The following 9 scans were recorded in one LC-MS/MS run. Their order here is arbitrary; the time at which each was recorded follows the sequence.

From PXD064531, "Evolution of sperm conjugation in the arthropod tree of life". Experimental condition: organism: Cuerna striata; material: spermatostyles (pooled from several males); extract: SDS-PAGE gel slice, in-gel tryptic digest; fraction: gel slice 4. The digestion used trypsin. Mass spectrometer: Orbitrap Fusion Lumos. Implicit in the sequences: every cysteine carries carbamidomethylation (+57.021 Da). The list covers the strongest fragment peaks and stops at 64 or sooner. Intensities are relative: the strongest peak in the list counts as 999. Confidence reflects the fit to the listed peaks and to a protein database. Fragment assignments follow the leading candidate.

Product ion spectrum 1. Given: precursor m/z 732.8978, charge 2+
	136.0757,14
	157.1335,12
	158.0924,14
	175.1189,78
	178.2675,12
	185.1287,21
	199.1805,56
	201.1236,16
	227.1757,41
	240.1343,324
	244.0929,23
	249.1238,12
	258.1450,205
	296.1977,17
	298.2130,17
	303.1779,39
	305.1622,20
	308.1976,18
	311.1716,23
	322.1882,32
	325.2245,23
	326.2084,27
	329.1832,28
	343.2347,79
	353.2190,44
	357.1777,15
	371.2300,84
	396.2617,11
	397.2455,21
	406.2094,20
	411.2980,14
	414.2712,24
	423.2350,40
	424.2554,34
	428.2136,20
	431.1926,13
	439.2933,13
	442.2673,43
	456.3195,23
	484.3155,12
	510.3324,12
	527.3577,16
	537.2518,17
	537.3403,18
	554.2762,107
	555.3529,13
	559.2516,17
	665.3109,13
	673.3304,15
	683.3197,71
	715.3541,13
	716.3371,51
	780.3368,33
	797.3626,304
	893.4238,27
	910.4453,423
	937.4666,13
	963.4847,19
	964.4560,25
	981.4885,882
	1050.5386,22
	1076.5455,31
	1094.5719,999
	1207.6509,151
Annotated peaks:
175.12,y1
322.19,y2
423.24,y3
554.28,y4
683.32,y5
797.36,y6
910.45,y7
981.49,y8
1094.57,y9
1207.65,y10
258.15,b3
371.23,b4
484.32,b5
555.35,b6
158.09,y1-NH3
305.16,y2-NH3
406.21,y3-NH3
537.25,y4-NH3
665.31,y5-H2O
780.34,y6-NH3
893.42,y7-NH3
963.48,y8-H2O
964.46,y8-NH3
1076.55,y9-H2O
240.13,b3-H2O
353.22,b4-H2O
537.34,b6-H2O
343.23,a4
456.32,a5
527.36,a6
157.13,LA-CO internal
185.13,LA internal
199.18,LI-CO internal
201.12,SL internal
227.18,LI internal
244.09,NE internal
249.12,TF internal
298.21,ILA internal
357.18,LNE internal
411.30,LILA internal
428.21,ALNE internal
Assignment: GSLILALNEMTFR (firm)
RT (min): 105.6

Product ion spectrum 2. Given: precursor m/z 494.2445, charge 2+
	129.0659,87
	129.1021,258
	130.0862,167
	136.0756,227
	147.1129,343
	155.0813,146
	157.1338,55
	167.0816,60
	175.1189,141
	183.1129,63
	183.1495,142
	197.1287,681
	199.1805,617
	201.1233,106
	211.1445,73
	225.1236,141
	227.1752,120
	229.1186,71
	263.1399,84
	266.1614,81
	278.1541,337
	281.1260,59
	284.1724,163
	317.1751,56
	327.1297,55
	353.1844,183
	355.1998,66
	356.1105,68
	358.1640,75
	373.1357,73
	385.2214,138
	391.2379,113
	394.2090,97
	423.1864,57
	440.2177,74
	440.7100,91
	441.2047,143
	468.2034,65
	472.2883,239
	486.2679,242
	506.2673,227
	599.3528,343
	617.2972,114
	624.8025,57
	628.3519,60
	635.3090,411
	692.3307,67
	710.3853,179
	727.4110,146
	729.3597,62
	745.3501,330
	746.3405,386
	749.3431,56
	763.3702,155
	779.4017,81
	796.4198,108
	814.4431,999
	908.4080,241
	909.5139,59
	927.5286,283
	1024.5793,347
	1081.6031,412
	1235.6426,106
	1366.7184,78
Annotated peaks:
147.11,y1
278.15,y2
391.24,y3
506.27,y4
635.31,y5
763.37,y6
225.12,b2
353.18,b3
129.10,y1-H2O
130.09,y1-NH3
617.30,y5-H2O
745.35,y6-H2O
746.34,y6-NH3
692.33,b6-H2O
197.13,a2
358.16,EDI internal
373.14,QED internal
Assignment: [Gln->pyro-Glu]-QIQEDIMK (firm)
Probable co-eluting peptide: LLGDGPLSQLTTHK, charge 3, m/z 493.94; its peaks: b2 227.18, y2 284.17, y3 385.22, y4 486.27, y5 599.35, y6 727.41, y7 814.44, y8 927.53, y9 1024.58, y10 1081.60
RT (min): 74.7

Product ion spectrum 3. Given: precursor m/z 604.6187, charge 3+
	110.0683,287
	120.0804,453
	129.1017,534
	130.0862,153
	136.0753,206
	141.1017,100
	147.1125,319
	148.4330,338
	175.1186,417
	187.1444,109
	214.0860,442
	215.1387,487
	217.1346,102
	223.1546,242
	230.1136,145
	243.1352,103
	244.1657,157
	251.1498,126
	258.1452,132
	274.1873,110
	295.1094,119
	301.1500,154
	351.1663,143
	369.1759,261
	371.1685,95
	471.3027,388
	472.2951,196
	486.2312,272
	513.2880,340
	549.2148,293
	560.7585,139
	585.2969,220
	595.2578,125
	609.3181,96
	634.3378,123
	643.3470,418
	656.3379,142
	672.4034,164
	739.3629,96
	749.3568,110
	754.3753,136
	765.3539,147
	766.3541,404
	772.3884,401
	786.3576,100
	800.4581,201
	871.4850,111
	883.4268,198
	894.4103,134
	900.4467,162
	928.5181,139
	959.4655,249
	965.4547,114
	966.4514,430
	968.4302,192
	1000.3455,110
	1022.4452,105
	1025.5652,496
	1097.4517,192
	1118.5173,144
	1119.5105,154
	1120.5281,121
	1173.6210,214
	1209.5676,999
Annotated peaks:
147.11,y1
244.17,y2
471.30,y4
643.35,y6
772.39,y7
900.45,y8
1118.52,y10
295.11,b2
595.26,b5
129.10,y1-H2O
130.09,y1-NH3
754.38,y7-H2O
883.43,y8-NH3
1022.45,b9-H2O
258.15,AVS internal
301.15,TQA internal
120.08,immonium F
Assignment: FM[Oxidation]TQAVSMQEGDARPK (firm)
RT (min): 47.0

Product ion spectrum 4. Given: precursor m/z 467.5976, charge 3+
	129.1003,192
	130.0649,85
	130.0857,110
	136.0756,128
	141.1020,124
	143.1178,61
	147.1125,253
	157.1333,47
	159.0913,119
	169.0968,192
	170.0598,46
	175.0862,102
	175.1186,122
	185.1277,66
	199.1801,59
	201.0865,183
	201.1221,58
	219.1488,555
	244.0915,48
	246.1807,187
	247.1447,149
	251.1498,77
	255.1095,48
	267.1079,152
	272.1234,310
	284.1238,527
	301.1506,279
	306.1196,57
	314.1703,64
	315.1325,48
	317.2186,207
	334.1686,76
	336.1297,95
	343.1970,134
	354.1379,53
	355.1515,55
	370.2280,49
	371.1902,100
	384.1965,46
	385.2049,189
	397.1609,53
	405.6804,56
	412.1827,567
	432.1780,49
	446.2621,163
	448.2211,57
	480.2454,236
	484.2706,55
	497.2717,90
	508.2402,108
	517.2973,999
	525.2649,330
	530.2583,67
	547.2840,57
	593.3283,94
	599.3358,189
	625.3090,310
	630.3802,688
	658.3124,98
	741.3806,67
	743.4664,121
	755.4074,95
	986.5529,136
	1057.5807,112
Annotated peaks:
147.11,y1
246.18,y2
317.22,y3
446.26,y4
517.30,y5
630.38,y6
743.47,y7
986.55,y9
1057.58,y10
247.14,b2
530.26,b5
658.31,b6
129.10,y1-H2O
130.09,y1-NH3
219.15,a2
272.12,AEA internal
284.12,PAD internal
314.17,IAE internal
371.19,AEAV internal
385.20,IAEA internal
412.18,PADQ internal
525.26,PADQL internal
Assignment: VFPADQLIAEAVK (firm)
RT (min): 95.8

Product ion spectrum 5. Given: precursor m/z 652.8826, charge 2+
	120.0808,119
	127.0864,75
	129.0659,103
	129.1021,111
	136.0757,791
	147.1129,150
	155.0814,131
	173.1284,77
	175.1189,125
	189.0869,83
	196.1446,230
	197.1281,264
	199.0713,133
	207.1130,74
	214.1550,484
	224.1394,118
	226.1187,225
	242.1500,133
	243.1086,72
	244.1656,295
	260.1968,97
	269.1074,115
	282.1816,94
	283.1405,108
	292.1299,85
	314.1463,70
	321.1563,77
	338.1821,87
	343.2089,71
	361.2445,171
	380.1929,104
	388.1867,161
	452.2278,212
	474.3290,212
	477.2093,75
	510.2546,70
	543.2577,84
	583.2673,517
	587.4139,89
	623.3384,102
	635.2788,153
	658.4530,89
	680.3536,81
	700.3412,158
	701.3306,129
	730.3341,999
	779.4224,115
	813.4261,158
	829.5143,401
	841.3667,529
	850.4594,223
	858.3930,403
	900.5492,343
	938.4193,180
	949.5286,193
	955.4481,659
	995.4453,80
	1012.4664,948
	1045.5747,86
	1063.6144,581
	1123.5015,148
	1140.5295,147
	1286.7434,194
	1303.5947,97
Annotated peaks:
147.11,y1
260.20,y2
361.24,y3
474.33,y4
587.41,y5
658.45,y6
829.51,y8
900.55,y9
1063.61,y10
242.15,b2
1045.57,b10
129.10,y1-H2O
224.14,b2-H2O
388.19,b3-NH3
700.34,b7-H2O
701.33,b7-NH3
813.43,b8-H2O
214.16,a2
243.11,AGN internal
292.13,YAG internal
314.15,AGNA internal
136.08,immonium Y
Assignment: QIYAGNAILTLK (firm)
Probable co-eluting peptide: DTGPGPGAYQGPQFMNYR, charge 3, m/z 652.63; its peaks: y1 175.12, y2 338.18, y3 452.23, y4 583.27, y5 730.33, y6 858.39, y7 955.45, y8 1012.47, y9 1140.53, y10 1303.59
RT (min): 78.8

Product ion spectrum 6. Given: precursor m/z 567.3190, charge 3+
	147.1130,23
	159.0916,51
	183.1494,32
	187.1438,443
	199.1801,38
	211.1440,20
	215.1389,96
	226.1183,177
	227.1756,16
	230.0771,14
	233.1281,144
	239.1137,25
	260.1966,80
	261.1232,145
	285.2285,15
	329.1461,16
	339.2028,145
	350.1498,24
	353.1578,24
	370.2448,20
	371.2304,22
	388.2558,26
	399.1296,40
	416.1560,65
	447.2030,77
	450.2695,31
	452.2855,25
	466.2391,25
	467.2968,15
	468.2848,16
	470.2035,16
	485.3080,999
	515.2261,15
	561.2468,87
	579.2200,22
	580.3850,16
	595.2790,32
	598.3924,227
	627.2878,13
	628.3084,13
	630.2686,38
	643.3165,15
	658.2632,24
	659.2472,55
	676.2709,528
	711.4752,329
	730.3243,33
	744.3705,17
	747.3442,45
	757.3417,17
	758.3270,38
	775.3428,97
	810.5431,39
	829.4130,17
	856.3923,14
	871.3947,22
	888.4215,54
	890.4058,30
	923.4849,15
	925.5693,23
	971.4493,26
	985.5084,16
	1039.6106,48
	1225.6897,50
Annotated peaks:
147.11,y1
260.20,y2
388.26,y3
485.31,y4
598.39,y5
711.48,y6
810.54,y7
925.57,y8
1039.61,y9
1225.69,y10
215.14,b2
890.41,b7
370.24,y3-H2O
371.23,y3-NH3
467.30,y4-H2O
468.28,y4-NH3
643.32,b5-H2O
187.14,a2
183.15,LP-CO internal
199.18,II-CO internal
211.14,LP internal
226.12,PQ internal
227.18,II internal
230.08,ND internal
233.13,PY-CO internal
261.12,PY internal
329.15,NDV internal
339.20,IPQ internal
350.15,YW internal
416.16,WND internal
447.20,PYW internal
452.29,IIPQ internal
515.23,WNDV internal
561.25,PYWN internal
579.22,YWND internal
676.27,PYWND internal
775.34,PYWNDV internal
159.09,immonium W
Assignment: TLPYWNDVIIPQLK (firm)
RT (min): 106.3

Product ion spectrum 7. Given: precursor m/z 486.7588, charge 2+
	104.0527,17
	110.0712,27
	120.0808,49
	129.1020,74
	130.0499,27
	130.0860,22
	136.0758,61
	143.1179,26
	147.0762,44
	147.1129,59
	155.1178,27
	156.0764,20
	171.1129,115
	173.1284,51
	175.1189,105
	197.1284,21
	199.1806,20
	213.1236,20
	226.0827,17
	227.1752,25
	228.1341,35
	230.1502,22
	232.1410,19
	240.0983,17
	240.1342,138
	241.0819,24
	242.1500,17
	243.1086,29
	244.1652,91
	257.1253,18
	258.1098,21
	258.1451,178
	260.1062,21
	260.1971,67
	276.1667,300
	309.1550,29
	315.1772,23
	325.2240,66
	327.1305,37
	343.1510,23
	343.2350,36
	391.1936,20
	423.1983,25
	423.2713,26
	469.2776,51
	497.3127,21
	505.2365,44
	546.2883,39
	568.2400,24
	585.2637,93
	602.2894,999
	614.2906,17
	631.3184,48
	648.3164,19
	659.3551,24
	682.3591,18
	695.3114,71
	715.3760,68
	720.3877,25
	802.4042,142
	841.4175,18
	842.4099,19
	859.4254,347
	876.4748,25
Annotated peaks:
175.12,y1
276.17,y2
391.19,y3
505.24,y4
602.29,y5
715.38,y6
802.40,y7
859.43,y8
171.11,b2
258.15,b3
585.26,y5-NH3
841.42,y8-H2O
240.13,b3-H2O
143.12,a2
230.15,a3
327.13,PND internal
Assignment: LGSLPNDTR (firm)
RT (min): 42.0

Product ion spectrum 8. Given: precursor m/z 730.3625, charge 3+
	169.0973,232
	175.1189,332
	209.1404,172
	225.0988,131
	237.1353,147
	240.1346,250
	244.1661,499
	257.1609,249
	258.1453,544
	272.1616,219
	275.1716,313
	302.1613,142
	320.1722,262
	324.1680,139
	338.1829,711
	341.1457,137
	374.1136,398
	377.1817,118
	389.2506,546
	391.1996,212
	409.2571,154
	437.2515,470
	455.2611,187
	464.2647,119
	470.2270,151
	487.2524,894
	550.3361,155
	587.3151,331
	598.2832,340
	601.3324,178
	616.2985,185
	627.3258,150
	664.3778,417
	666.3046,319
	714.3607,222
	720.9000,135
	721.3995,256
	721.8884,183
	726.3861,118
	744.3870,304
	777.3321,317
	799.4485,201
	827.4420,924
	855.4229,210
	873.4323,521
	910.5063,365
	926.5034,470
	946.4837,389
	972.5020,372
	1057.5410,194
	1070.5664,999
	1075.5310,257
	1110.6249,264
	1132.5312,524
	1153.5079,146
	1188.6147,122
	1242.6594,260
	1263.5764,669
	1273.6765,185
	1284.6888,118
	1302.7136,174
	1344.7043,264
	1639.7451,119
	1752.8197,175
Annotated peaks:
275.17,y2
487.25,y4
616.30,y5
744.39,y6
873.43,y7
972.50,y8
1132.53,y9
1263.58,y10
1639.75,y13
1752.82,y14
338.18,b3
437.25,b4
550.34,b5
664.38,b6
827.44,b7
926.50,b8
257.16,y2-H2O
258.15,y2-NH3
470.23,y4-NH3
598.28,y5-H2O
726.39,y6-H2O
855.42,y7-H2O
320.17,b3-H2O
409.26,a4
799.45,a7
209.14,HV-CO internal
225.10,SH internal
237.14,HV internal
324.17,SHV internal
341.15,PDQ internal
377.18,NYV internal
391.20,INY internal
464.26,HVIN internal
Assignment: LSHVINYVMCVEKEPDQK (firm)
RT (min): 71.0

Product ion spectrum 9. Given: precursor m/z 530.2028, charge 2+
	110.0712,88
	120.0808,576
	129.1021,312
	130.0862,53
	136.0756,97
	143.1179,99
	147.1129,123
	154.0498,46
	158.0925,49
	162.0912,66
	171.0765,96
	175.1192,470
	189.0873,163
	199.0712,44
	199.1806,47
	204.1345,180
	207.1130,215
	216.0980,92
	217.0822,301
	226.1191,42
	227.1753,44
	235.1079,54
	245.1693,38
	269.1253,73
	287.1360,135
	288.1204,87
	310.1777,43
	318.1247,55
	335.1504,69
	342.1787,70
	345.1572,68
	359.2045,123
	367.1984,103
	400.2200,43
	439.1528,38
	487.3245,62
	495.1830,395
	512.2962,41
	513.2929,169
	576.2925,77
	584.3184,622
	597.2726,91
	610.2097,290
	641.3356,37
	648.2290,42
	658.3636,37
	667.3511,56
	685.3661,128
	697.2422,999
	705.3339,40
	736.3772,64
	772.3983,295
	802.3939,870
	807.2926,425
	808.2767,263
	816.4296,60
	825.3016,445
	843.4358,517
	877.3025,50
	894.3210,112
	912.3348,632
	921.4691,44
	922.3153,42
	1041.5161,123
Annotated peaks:
175.12,y1
335.15,y2
495.18,y3
610.21,y4
697.24,y5
825.30,y6
912.33,y7
235.11,b2
158.09,y1-NH3
318.12,y2-NH3
807.29,y6-H2O
808.28,y6-NH3
894.32,y7-H2O
345.16,b3-H2O
207.11,a2
216.10,SQ internal
120.08,immonium F
Assignment: FSQSDCCR (firm)
RT (min): 25.3